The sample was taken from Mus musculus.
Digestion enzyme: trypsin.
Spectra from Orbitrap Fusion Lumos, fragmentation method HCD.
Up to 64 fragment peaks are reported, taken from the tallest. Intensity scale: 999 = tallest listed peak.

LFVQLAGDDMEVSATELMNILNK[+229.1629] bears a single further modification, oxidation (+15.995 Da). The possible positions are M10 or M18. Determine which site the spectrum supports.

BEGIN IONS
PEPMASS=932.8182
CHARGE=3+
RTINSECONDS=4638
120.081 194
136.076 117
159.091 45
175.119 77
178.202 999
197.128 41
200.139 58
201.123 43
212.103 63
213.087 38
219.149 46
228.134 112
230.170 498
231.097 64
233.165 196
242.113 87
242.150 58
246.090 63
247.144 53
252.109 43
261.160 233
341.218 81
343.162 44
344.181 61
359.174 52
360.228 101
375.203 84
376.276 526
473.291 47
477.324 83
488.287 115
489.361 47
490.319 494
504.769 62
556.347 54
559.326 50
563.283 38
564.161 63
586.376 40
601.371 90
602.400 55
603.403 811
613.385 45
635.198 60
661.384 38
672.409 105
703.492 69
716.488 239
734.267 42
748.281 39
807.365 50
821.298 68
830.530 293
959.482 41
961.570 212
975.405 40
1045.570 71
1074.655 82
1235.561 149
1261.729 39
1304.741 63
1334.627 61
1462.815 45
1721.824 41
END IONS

The site is M10: LFVQLAGDDM[+15.9949]EVSATELMNILNK[+229.1629]. Checked against y6+ at 961.570, y7+ at 1074.655 and b11+ at 1235.561: M10 fits, no fit for M18.

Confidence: very high
Peak annotations: 120.081 is immonium F | 200.139 is int VQ-CO | 213.087 is int TE-H2O | 219.149 is int FV-CO | 228.134 is int VQ | 230.170 is intact tag | 231.097 is int TE | 233.165 is a2+ | 242.150 is int QL | 246.090 is int MN | 247.144 is int FV | 261.160 is b2+ | 341.218 is int VQL | 344.181 is int TEL | 359.174 is int LMN | 360.228 is b3+ | 375.203 is int FVQ | 376.276 is y1+ | 473.291 is y2-NH3+ | 488.287 is b4+ | 490.319 is y2+ | 586.376 is y3-NH3+ | 601.371 is b5+ | 603.403 is y3+ | 672.409 is b6+ | 716.488 is y4+ | 830.530 is y5+ | 959.482 is b9+ | 961.570 is y6+ | 1074.655 is y7+ | 1235.561 is b11+ | 1304.741 is y9+ | 1334.627 is b12+ | 1462.815 is y11+